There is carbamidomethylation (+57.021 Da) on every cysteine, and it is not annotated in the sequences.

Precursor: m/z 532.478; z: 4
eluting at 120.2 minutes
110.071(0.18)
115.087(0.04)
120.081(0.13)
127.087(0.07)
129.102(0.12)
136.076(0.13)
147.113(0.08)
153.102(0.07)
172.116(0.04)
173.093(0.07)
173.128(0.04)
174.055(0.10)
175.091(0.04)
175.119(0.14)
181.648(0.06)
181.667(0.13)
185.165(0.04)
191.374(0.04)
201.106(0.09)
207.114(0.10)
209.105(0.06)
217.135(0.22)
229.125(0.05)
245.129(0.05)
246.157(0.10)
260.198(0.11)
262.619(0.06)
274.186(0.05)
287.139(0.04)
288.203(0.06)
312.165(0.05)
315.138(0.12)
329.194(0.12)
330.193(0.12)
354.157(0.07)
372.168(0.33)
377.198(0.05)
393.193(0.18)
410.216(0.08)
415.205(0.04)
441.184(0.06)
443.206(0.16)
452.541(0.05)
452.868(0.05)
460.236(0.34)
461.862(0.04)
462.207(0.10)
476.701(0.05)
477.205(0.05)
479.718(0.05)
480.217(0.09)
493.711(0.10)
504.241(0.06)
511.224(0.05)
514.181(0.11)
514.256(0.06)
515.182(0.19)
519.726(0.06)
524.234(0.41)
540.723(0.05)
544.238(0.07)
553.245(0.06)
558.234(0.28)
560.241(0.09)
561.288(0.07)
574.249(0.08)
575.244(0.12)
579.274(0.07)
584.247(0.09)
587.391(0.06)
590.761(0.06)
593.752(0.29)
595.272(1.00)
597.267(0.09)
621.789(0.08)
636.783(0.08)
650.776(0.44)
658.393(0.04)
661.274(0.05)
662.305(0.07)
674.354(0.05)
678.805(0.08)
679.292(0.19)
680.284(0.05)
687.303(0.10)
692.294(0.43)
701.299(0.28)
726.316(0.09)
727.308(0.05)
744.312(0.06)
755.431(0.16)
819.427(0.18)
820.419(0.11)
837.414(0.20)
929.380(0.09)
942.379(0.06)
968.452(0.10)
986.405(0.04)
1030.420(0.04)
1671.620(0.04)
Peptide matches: {"AYHAMSSTHEANTMAMM[Oxidation]AR": "80%", "AYHAMSSTHEANTMAM[Oxidation]MAR": "20%"}
The doubt is over which residue is modified.
Neutral mass: 2125.883 Da
Peak labels, assuming the first: 110.07 is immonium H, 136.08 is immonium Y, 175.12 is y1, 207.11 is a2, 209.11 is HA internal, 246.16 is y2, 262.62 is y4^2, 329.19 is y3-CH4SO, 354.16 is b3-H2O, 372.17 is b3, 393.19 is y3, 443.21 is b4, 460.24 is y4-CH4SO, 493.71 is b9^2, 524.23 is y4, 558.23 is b10^2, 574.25 is b5, 593.75 is b11^2, 595.27 is y5, 650.78 is b12^2, 661.27 is b6, 692.29 is b13-H2O^2, 701.30 is b13^2, 726.32 is y6

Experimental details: Organism: Mycobacterium tuberculosis H37Rv. Proteins were subjected to digestion with trypsin. MS used: Orbitrap Eclipse.